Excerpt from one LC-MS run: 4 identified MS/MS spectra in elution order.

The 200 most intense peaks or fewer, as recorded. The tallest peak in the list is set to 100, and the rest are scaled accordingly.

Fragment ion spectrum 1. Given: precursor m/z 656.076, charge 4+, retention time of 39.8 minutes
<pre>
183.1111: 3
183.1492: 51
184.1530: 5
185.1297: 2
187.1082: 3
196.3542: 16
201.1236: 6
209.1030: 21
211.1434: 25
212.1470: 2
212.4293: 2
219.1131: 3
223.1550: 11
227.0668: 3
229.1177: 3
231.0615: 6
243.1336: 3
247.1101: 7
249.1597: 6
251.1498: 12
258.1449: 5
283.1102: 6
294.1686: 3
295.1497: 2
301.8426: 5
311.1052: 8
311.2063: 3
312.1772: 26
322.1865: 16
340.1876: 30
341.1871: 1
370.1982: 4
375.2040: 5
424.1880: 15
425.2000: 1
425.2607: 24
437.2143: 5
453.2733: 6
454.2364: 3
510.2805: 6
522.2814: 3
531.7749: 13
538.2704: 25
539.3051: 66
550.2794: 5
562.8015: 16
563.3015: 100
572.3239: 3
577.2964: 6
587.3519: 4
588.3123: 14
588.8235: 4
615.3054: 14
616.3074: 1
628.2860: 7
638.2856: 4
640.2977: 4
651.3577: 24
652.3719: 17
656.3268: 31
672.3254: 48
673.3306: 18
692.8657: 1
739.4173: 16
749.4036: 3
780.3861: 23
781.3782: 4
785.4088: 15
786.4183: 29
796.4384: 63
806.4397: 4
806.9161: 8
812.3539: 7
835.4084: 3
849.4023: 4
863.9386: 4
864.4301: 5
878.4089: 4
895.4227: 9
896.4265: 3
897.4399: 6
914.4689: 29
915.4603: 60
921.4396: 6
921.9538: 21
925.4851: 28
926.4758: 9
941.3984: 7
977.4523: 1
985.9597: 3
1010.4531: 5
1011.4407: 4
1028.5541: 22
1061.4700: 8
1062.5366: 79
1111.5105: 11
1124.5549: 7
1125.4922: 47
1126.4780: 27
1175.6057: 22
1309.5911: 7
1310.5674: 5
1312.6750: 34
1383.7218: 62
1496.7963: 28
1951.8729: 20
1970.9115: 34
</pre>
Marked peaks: int(SL-18) = 183.1111, int(SL) = 201.1236, int(AH) = 209.1030, b2-17 = 211.1434, b2-17 13C = 212.1470, int(VM[Oxidation]-28) = 219.1131, int(HI-28) = 223.1550, int(DI) = 229.1177, int(DD) = 231.0615, int(LE) = 243.1336, int(VM[Oxidation]) = 247.1101, int(HI) = 251.1498, int(GSL) = 258.1449, int(M[Oxidation]Y-28) = 283.1102, y2-17 = 295.1497, int(M[Oxidation]Y) = 311.1052, b3-64 = 311.2063, y2 = 312.1772, int(IAH) = 322.1865, b3 = 375.2040, int(M[Oxidation]YL) = 424.1880, y3 = 425.2607, int(DIAH) = 437.2143, y8-18(2+) = 454.2364, y4-17 = 522.2814, y9(2+) = 531.7749, b4 = 538.2704, y4 = 539.3051, b5-64 = 587.3519, y10(2+) = 588.3123, b16(3+) = 628.2860, b5 = 651.3577, y6 = 739.4173, b6 = 780.3861, y7 = 796.4384, y15(2+) = 863.9386, b7-17 = 878.4089, b7 = 895.4227, b7 13C = 896.4265, y16(2+) = 921.4396, y8 = 925.4851, y17-17(2+) = 977.4523, y17(2+) = 985.9597, b8 = 1010.4531, b9-64 = 1061.4700, y9 = 1062.5366, b9 = 1125.4922, y10 = 1175.6057, b11 = 1309.5911, y11 = 1312.6750, y12 = 1383.7218, y13 = 1496.7963, b17-18 = 1951.8729, y17 = 1970.9115
Best hit: KVM[Oxidation]YLEDDDIAHIHEGSLNIHR
Confidence in the match: 99%
Matched intensity: 56%

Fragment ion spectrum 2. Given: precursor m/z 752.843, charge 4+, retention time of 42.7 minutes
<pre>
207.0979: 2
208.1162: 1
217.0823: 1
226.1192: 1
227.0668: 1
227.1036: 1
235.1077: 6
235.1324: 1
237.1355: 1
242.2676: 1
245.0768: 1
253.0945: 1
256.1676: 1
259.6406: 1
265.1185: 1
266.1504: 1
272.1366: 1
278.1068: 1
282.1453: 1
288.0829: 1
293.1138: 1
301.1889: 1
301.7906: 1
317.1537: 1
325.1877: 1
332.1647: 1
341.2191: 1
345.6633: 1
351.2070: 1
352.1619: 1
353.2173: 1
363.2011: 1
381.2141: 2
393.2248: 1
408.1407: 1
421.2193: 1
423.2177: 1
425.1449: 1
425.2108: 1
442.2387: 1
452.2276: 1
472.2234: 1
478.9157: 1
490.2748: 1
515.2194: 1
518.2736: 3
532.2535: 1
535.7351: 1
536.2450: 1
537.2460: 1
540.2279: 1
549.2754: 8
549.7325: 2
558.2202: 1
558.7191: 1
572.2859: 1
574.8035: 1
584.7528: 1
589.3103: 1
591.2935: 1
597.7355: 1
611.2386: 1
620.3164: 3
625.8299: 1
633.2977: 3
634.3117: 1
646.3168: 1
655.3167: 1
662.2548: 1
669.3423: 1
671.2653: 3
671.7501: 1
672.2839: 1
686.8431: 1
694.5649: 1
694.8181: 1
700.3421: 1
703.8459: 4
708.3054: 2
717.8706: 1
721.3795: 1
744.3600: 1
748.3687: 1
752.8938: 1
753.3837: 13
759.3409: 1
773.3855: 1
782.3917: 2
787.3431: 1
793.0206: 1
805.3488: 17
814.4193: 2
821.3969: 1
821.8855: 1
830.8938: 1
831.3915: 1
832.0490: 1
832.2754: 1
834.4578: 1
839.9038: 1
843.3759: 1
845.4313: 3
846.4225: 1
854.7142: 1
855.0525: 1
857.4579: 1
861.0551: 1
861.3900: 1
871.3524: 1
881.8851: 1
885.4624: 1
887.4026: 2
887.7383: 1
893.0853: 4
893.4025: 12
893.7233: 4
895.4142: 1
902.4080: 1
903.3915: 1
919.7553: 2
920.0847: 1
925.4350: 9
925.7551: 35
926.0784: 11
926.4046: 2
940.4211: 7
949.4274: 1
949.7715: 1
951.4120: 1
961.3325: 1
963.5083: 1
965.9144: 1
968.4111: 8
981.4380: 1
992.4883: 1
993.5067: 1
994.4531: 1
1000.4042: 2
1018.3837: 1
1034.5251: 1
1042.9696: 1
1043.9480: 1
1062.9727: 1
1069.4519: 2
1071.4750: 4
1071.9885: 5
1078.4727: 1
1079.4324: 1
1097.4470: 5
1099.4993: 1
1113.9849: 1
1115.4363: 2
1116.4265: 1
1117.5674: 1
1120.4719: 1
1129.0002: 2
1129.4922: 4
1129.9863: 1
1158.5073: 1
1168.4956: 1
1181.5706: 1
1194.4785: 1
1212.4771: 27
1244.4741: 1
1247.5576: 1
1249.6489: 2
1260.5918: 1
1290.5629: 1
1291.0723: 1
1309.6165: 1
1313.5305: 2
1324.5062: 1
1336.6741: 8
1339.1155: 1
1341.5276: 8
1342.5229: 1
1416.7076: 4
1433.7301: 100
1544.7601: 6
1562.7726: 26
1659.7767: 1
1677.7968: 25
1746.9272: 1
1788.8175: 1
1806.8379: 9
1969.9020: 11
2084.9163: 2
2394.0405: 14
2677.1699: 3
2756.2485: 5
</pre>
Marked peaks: int(ED-28) = 217.0823, int(PQ) = 226.1192, int(ED-18) = 227.0668, int(EP) = 227.1036, b2 = 235.1077, int(VH) = 237.1355, int(ED) = 245.0768, int(HD) = 253.0945, int(YE-28) = 265.1185, int(APP) = 266.1504, y2-17 = 272.1366, int(PPS) = 282.1453, int(DGD) = 288.0829, int(YE) = 293.1138, b3 = 332.1647, int(VHD) = 352.1619, int(PPSV) = 381.2141, int(DYE) = 408.1407, int(PSVH) = 421.2193, y7(2+) = 423.2177, int(HDGD) = 425.1449, int(PSTR) = 442.2387, y3 = 452.2276, int(PPSVH) = 518.2736, y4-17 = 532.2535, int(PSVHD) = 536.2450, int(PSVHD) 13C = 537.2460, y4 = 549.2754, y9(2+) = 574.8035, int(PSTRF) = 589.3103, y5 = 620.3164, int(PPSVHD) = 633.2977, y6 = 748.3687, y13-17(2+) = 773.3855, y14-17(2+) = 830.8938, y14-17(2+) 13C = 831.3915, y7 = 845.4313, b16-18(2+) = 871.3524, y23(3+) = 893.0853, y15-17(2+) = 895.4142, y24(3+) = 925.4350, y8 = 992.4883, b18-17(2+) = 1000.4042, y17(2+) = 1042.9696, y18-17(2+) = 1062.9727, y18(2+) = 1071.4750, y19-17(2+) = 1120.4719, y19(2+) = 1129.0002, y19(2+) 13C = 1129.4922, y19(2+) 13C2 = 1129.9863, y10 = 1249.6489, y22(2+) = 1290.5629, b12-18 = 1313.5305, y11 = 1336.6741, y23(2+) = 1339.1155, y12-17 = 1416.7076, y12 = 1433.7301, y13-18 = 1544.7601, y13 = 1562.7726, y14-18 = 1659.7767, y14 = 1677.7968, y15-18 = 1788.8175, y15 = 1806.8379, y16 = 1969.9020, y17 = 2084.9163, y20 = 2394.0405, y23 = 2677.1699, y24-18 = 2756.2485
Best hit: YAPPSVHDGDYEDEPSTRFPQAPYNR
Confidence in the match: 99%
Matched intensity: 56%
Looks chimeric with: VPQM[Oxidation]AESISEGTLK, charge 2, m/z 753.38; its peaks: b3 = 325.1877, b4 = 472.2234, y8 = 834.4578, y11 = 1181.5706

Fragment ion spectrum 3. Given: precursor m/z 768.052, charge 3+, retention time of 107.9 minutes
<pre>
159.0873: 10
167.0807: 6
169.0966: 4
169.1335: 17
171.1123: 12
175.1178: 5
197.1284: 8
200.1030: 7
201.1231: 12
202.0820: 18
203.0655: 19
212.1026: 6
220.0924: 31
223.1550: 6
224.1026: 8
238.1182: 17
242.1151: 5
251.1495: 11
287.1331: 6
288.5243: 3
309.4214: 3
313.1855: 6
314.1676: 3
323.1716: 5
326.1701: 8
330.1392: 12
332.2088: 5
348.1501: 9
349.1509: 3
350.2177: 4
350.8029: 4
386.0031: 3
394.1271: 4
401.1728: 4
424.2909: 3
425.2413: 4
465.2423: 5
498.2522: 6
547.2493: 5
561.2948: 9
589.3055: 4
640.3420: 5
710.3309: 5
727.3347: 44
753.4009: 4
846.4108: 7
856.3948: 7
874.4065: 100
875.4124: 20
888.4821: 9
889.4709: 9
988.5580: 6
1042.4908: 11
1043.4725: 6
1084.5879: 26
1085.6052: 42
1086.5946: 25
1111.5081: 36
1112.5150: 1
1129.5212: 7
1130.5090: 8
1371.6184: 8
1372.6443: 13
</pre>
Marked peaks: int(PA) = 169.0966, int(LG) = 171.1123, int(AQ) = 200.1030, int(SL) = 201.1231, y2-18 = 202.0820, y2-17 = 203.0655, y2 = 220.0924, a2 = 223.1550, b2 = 251.1495, int(AQS) = 287.1331, int(LAQ) = 313.1855, y3-18 = 330.1392, b3-18 = 332.2088, y3 = 348.1501, y3 13C = 349.1509, b3 = 350.2177, y4-18 = 401.1728, b4 = 465.2423, int(PASLE) = 498.2522, b6 = 727.3347, a7 = 846.4108, b7-18 = 856.3948, b7 = 874.4065, b7 13C = 875.4124, b9 = 1042.4908, b10-18 = 1111.5081, b10-18 13C = 1112.5150, b10 = 1129.5212
Best hit: HLVDFDFPASLEQTLGLAQSN
Confidence in the match: 99%
Matched intensity: 57%

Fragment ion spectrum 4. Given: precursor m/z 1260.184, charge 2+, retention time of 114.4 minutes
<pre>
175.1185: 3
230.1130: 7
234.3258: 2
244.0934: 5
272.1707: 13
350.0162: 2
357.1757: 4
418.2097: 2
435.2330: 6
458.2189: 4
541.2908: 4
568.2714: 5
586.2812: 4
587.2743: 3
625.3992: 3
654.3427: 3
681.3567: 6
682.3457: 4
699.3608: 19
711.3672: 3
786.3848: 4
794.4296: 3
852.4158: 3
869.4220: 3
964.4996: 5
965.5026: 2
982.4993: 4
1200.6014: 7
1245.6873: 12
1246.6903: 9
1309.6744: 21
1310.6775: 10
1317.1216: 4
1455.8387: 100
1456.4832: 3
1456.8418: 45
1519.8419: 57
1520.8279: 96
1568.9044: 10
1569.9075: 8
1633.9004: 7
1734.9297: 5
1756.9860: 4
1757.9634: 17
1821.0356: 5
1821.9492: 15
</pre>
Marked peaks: y1 = 175.1185, b3 = 230.1130, y2 = 272.1707, int(LDQ) = 357.1757, y3-17 = 418.2097, y3 = 435.2330, b5 = 458.2189, b6-18 = 568.2714, b6 = 586.2812, b7-18 = 681.3567, b7-17 = 682.3457, b7 = 699.3608, y5 = 711.3672, b8 = 786.3848, b9-18 = 869.4220, b10-18 = 982.4993, y10-64 = 1245.6873, y10-64 13C = 1246.6903, y10 = 1309.6744, y10 13C = 1310.6775, y12-64 = 1455.8387, y12-64 13C = 1456.8418, y12 = 1519.8419, y13-64 = 1568.9044, y13-64 13C = 1569.9075, y15-64 = 1756.9860
Best hit: SAALDQLSTLPLPLLM[Oxidation]QYIYPR
Confidence in the match: 90%
Matched intensity: 65%

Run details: In terms of species, the sample is from Sordaria macrospora. Sample details: strain: R19027 (wild type); genotype: wild type; genome: PRJNA391581; material: mycelium; time: 7 days; medium: BMM liquid medium; method: trypsin digestion, pH 8. Proteolysis: trypsin.